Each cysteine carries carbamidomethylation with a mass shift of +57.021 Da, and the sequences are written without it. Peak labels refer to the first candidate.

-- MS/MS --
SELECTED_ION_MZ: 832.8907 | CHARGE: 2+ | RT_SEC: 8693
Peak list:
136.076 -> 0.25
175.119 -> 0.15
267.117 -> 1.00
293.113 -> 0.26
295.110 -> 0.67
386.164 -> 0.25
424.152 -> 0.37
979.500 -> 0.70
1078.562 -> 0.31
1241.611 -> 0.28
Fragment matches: 175.12 y_1, 979.50 y_8, 1078.56 y_9, 1241.61 y_10, 295.11 b_2, 424.15 b_3, 267.12 a_2, 293.11 internal-YE, 136.08 immonium Y
What it could be:
- MYEYVNNFTNTLR: 0.90
Formula: C74H109N19O23S
Monoisotopic mass: 1663.7664 Da
Precursor mass error: +0.2 ppm
Matched intensity: 94%
Backbone bonds with an ion: 5 of 12
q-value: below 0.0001
Protein match: EF-hand domain-containing protein (THAPSDRAFT_21640, B8BX37)
Neutral mass: 1663.767 Da
Order taken from the database: M1-Y2, N6-L12

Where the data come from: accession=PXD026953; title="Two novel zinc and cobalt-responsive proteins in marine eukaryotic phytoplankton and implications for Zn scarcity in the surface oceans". Experimental condition: organism: Thalassiosira pseudonana; strain: CCMP1335; material: whole cells; treatment: zinc added (no cobalt); time: log phase; medium: EDTA-buffered trace metal seawater medium. Protease: trypsin. MS used: Q Exactive.